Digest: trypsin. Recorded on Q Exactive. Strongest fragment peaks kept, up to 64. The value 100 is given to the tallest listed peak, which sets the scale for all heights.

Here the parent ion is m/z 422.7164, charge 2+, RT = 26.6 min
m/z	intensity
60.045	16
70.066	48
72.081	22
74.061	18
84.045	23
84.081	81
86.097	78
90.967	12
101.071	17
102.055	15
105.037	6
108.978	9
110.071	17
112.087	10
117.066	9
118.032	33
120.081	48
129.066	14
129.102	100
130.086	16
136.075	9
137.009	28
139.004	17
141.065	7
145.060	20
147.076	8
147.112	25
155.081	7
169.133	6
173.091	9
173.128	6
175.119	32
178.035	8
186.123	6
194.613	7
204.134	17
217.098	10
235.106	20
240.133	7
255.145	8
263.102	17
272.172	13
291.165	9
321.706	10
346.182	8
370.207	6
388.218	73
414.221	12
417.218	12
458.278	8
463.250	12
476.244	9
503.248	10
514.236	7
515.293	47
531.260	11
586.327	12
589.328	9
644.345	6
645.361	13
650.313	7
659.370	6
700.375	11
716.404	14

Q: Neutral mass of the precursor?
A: From (m/z − 1.00728) × 2 we get 843.418 Da.

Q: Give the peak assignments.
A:
* 175.119 = y1+
* 272.172 = y2+
* 458.278 = y4+
* 515.293 = y5+
* 586.327 = y6+
* 700.375 = y8+
* 145.060 = b2+
* 255.145 = y2-NH3+
* 60.045 = a1+
* 117.066 = a2+
* 70.066 = immonium P
* 72.081 = immonium V
* 112.087 = immonium R-NH3

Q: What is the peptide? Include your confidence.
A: SGGGAGSVPR (0.99)

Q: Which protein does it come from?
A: SLAIN motif family member 2 (SLAIN2, A0A5F7ZI08, Macaca mulatta), residues 75 to 84.

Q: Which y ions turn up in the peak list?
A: y1, y2, y4, y5, y6 and y8.

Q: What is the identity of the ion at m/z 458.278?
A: At m/z 458.278: y4+, corresponding to the last 4 residues (SVPR), charge 1+.

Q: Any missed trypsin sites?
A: There are none.